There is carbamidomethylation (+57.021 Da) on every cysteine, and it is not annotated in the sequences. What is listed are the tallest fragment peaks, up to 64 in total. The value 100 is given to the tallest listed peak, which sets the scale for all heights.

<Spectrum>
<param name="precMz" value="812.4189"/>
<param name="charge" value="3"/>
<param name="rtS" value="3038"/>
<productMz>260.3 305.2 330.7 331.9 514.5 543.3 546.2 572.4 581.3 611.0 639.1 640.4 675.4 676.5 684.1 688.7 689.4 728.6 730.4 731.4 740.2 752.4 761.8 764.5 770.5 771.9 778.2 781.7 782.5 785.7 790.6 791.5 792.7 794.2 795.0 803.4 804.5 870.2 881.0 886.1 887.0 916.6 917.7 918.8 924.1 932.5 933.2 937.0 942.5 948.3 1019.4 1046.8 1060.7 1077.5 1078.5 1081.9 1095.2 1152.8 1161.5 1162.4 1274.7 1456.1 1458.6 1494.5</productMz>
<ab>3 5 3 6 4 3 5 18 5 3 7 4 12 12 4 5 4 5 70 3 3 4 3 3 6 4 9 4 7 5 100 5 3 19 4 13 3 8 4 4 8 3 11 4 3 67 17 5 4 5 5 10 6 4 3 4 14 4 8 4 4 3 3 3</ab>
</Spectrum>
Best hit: MDPEVPLVVPEVNPDAAFDRPK - strong
Modified residues: none; Share of listed intensity explained: 36%; Backbone bonds with an ion: 9 of 21; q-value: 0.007; Observed mass: 2434.235 Da; Stretches of unproven order: E4-V5, P6-L7, E11-A17, F18-K22
Fragment ions: 331.9 (y5^2+) | 728.6 (y13^2+) | 778.2 (y14^2+) | 932.5 (y17^2+) | 1046.8 (y19^2+) | 1095.2 (y20^2+) | 730.4 (y20^3+) | 1152.8 (y21^2+) | 572.4 (b5) | 782.5 (b7) | 1077.5 (b10) | 1078.5 (b10 isotope)

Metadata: Cells harvested by centrifugation; 100 µg total protein digested per sample; peptides separated into eight fractions, each analysed by LC-MS/MS on LTQ Orbitrap Elite. The sample: organism: Thraustochytrium sp; strain: ATCC 26185; material: cells; treatment: NaCl 0 g/L. Proteolysis was carried out with trypsin. For these spectra the fragmentation method was CID. MS2 resolution: low (0.5 m/z tolerance).